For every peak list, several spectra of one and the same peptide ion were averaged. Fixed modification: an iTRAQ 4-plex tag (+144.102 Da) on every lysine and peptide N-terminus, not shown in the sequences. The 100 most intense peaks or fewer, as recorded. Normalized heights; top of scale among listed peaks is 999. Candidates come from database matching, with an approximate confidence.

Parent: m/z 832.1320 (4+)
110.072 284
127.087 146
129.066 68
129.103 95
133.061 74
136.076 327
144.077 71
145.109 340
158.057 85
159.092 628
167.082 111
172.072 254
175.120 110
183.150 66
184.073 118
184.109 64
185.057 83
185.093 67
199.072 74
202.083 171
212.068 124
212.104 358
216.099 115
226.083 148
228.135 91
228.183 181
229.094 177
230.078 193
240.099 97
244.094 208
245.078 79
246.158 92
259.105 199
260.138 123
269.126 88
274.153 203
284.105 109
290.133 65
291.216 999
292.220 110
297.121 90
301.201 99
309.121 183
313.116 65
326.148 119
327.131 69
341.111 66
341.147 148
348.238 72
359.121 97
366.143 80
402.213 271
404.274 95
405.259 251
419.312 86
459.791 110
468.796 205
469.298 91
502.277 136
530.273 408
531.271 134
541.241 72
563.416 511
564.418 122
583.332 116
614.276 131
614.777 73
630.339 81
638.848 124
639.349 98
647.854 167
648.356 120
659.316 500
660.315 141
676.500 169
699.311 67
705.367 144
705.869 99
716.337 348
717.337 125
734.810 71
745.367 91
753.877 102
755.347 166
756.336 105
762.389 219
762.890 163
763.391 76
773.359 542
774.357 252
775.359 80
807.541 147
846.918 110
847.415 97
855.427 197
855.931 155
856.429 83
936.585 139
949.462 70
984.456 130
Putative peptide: EQQEGGPNNESNGMWNDENDEMIKK
Match confidence: firm, 99%
Molecular formula: C128[13C]9H213N38[15N]3O51S2; Stretches of unproven order: P7-N8, N9-N12, G13-M14, N19-D20
What each peak is: 291.216 -> y1 | 563.416 -> y2 | 676.500 -> y3 | 807.541 -> y4 | 404.274 -> y4++ | 936.585 -> y5 | 468.796 -> y5++ | 583.332 -> y7++ | 647.854 -> y8++ | 705.367 -> y9++ | 762.389 -> y10++ | 855.427 -> y11++ | 949.462 -> y13++ | 274.153 -> b1 | 402.213 -> b2 | 530.273 -> b3 | 659.316 -> b4 | 716.337 -> b5 | 773.359 -> b6 | 984.456 -> b8 | 459.791 -> y5-H2O++ | 638.848 -> y8-H2O++ | 753.877 -> y10-NH3++ | 846.918 -> y11-NH3++ | 699.311 -> b5-NH3 | 755.347 -> b6-H2O | 756.336 -> b6-NH3 | 246.158 -> a1 | 502.277 -> a3 | 745.367 -> a6 | 144.077 -> int(NG-CO) | 172.072 -> int(NG) | 184.073 -> int(SN-H2O) | 184.109 -> int(PN-CO) | 202.083 -> int(SN) | 212.104 -> int(PN) | 216.099 -> int(NE-CO) | 226.083 -> int(NE-H2O) | 229.094 -> int(NN) | 230.078 -> int(ND) | 244.094 -> int(NE) | 245.078 -> int(DE) | 259.105 -> int(SNG) | 269.126 -> int(GPN) | 326.148 -> int(PNN) | 341.111 -> int(NDE-H2O) | 341.147 -> int(EGGP) | 359.121 -> int(NDE) | 159.092 -> immonium W | 145.109 -> whole tag | 292.220 -> y1 isotope | 469.298 -> y5++ isotope | 531.271 -> b3 isotope | 564.418 -> y2 isotope | 639.349 -> y8-H2O++ isotope | 648.356 -> y8++ isotope | 660.315 -> b4 isotope | 705.869 -> y9++ isotope | 717.337 -> b5 isotope | 762.890 -> y10++ isotope | 763.391 -> y10++ 2nd isotope | 774.357 -> b6 isotope | 775.359 -> b6 2nd isotope | 847.415 -> y11-NH3++ isotope | 855.931 -> y11++ isotope | 856.429 -> y11++ 2nd isotope

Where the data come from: Species sampled: Plasmodium falciparum. Fragmented using HCD.